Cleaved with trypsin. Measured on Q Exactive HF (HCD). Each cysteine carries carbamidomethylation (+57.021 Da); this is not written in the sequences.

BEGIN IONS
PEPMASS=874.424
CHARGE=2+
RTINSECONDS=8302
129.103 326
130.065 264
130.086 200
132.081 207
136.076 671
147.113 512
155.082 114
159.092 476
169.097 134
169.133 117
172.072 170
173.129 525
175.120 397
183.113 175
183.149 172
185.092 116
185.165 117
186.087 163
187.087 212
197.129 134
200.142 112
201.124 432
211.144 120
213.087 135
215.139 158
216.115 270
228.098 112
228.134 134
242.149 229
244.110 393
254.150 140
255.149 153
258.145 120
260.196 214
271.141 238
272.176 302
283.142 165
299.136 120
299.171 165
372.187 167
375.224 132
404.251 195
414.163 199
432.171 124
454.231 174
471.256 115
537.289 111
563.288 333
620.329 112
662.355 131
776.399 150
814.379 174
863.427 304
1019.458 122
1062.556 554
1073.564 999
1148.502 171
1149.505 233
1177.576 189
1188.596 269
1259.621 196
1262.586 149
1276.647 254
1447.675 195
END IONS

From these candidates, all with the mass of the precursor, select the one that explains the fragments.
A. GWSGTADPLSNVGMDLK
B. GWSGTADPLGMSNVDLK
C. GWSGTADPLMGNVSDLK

A; GWSGTADPLSNVGMDLK.

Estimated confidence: very high, 99%
Ions assigned:
y(1)+ +K: 147.113
y(2)+ +L: 260.196
y(3)+ +D: 375.224
y(5)+ +GM: 563.288
y(6)+ +V: 662.355
y(7)+ +N: 776.399
y(8)+ +S: 863.427
y(10)+ +PL: 1073.564
y(10)++: 537.289
y(11)+ +D: 1188.596
y(12)+ +A: 1259.621
b(2)+ +GW: 244.110
y(1)-H2O+: 129.103
y(1)-NH3+: 130.086
a(2)+: 216.115
internal NVG: 271.141
Imm-W: 159.092